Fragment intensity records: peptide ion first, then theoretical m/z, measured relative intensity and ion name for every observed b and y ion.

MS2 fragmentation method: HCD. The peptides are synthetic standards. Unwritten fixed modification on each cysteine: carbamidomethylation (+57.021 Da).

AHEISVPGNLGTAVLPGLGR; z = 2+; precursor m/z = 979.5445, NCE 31
- 175.119   2 "y1"
- 209.103   35 "b2"
- 232.140   1 "y2"
- 338.146   58 "b3"
- 451.230   21 "b4"
- 499.299   22 "y5"
- 538.262   15 "b5"
- 612.383   6 "y6"
- 637.330   15 "b6"
- 711.451   3 "y7"
- 782.488   2 "y8"
- 883.536   1 "y9"
- 940.557   6 "y10"
- 1053.641   3 "y11"
- 1167.684   2 "y12"
- 1224.706   5 "y13"
- 1321.759   100 "y14"
- 1420.827   8 "y15"
- 1507.859   16 "y16"
- 1620.943   4 "y17"
- 1749.986   1 "y18"

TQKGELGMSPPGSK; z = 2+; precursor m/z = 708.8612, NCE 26
- 147.113   3 "y1"
- 230.114   66 "b2"
- 291.166   3 "y3"
- 358.208   13 "b3"
- 388.219   10 "y4"
- 415.230   8 "b4"
- 485.272   59 "y5"
- 544.273   27 "b5"
- 572.304   23 "y6"
- 594.308   100 "y12^2"
- 635.808   7 "b13^2"
- 657.357   34 "b6"
- 703.344   15 "y7"
- 760.366   43 "y8"
- 845.419   10 "b8"
- 873.450   31 "y9"
- 932.451   25 "b9"
- 1002.492   7 "y10"
- 1059.514   76 "y11"
- 1187.609   41 "y12"
- 1270.610   9 "b13"

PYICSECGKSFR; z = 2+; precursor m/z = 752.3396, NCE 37
- 175.119   22 "y1"
- 261.123   100 "b2"
- 322.187   10 "y2"
- 374.207   10 "b3"
- 409.219   13 "y3"
- 485.724   3 "y8^2"
- 534.238   4 "b4"
- 537.314   4 "y4"
- 565.740   8 "y9^2"
- 594.336   16 "y5"
- 622.282   7 "y10^2"
- 754.366   32 "y6"
- 883.409   17 "y7"
- 970.441   55 "y8"
- 1130.472   90 "y9"
- 1243.556   48 "y10"
- 1406.619   19 "y11"

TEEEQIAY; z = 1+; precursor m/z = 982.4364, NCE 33
- 182.081   9 "y1"
- 231.098   100 "b2"
- 253.118   16 "y2"
- 360.140   96 "b3"
- 489.183   69 "b4"
- 617.241   61 "b5"
- 730.325   28 "b6"
- 801.362   6 "b7"

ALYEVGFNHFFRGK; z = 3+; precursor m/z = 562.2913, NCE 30
- 185.128   22 "b2"
- 204.134   2 "y2"
- 348.192   4 "b3"
- 360.235   3 "y3"
- 396.219   3 "y6^2"
- 453.241   4 "y7^2"
- 477.234   3 "b4"
- 507.304   7 "y4"
- 526.775   3 "y8^2"
- 555.286   39 "y9^2"
- 576.303   1 "b5"
- 604.820   64 "y10^2"
- 654.372   12 "y5"
- 669.341   39 "y11^2"
- 750.873   100 "y12^2"
- 791.431   7 "y6"
- 807.415   4 "y13^2"
- 905.474   7 "y7"
- 1052.542   2 "y8"
- 1109.564   7 "y9"
- 1208.632   4 "y10"

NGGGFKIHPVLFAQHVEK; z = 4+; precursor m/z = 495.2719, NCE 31
- 147.113   50 "y1"
- 172.072   33 "b2"
- 229.093   6 "b3"
- 256.645   24 "y4^2"
- 276.155   28 "y2"
- 356.193   5 "y6^2"
- 375.224   37 "y3"
- 389.889   100 "y10^3"
- 406.214   7 "b8^2"
- 429.727   24 "y7^2"
- 433.183   6 "b5"
- 435.575   5 "y11^3"
- 473.270   28 "y12^3"
- 486.269   46 "y8^2"
- 504.275   16 "b10^2"
- 512.283   57 "y4"
- 535.803   7 "y9^2"
- 560.817   15 "b11^2"
- 568.311   5 "b16^3"
- 584.330   81 "y10^2"
- 603.005   17 "y16^3"
- 622.012   40 "y17^3"
- 634.351   8 "b12^2"
- 640.341   48 "y5"
- 652.859   12 "y11^2"
- 674.362   8 "b7"
- 711.378   59 "y6"
- 773.449   14 "y13^2"
- 811.421   16 "b8"
- 858.447   83 "y7"
- 971.531   81 "y8"
- 1070.599   7 "y9"
- 1167.652   13 "y10"

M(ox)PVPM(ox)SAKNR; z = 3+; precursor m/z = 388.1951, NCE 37
- 175.119   100 "y1"
- 244.651   6 "y4^2"
- 245.095   20 "b2"
- 288.167   7 "y5^2"
- 289.162   42 "y2"
- 344.164   6 "b3"
- 361.684   10 "y6^2"
- 410.211   56 "y7^2"
- 417.257   49 "y3"
- 488.294   24 "y4"
- 575.326   62 "y5"
- 722.361   11 "y6"
- 819.414   4 "y7"

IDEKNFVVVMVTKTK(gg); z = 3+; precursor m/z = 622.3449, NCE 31
- 229.118   9 "b2"
- 261.156   13 "y1"
- 345.711   5 "y5^2"
- 358.161   2 "b3"
- 362.203   34 "y2"
- 374.187   4 "b6^2"
- 411.231   6 "y6^2"
- 423.721   18 "b7^2"
- 460.765   4 "y7^2"
- 473.256   28 "b8^2"
- 486.256   3 "b4"
- 490.298   35 "y3"
- 522.790   12 "b9^2"
- 591.346   100 "y4"
- 600.299   5 "b5"
- 690.414   91 "y5"
- 747.367   37 "b6"
- 821.455   90 "y6"
- 846.436   74 "b7"
- 876.472   8 "y14^2"
- 920.523   41 "y7"
- 945.504   80 "b8"
- 1019.592   14 "y8"
- 1044.572   29 "b9"
- 1175.613   6 "b10"

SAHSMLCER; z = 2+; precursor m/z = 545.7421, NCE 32
- 159.076   5 "b2"
- 175.119   31 "y1"
- 296.135   29 "b3"
- 304.162   12 "y2"
- 383.167   8 "b4"
- 464.192   9 "y3"
- 466.707   84 "y7^2"
- 502.226   6 "y8^2"
- 577.276   14 "y4"
- 708.317   30 "y5"
- 795.349   100 "y6"
- 932.408   11 "y7"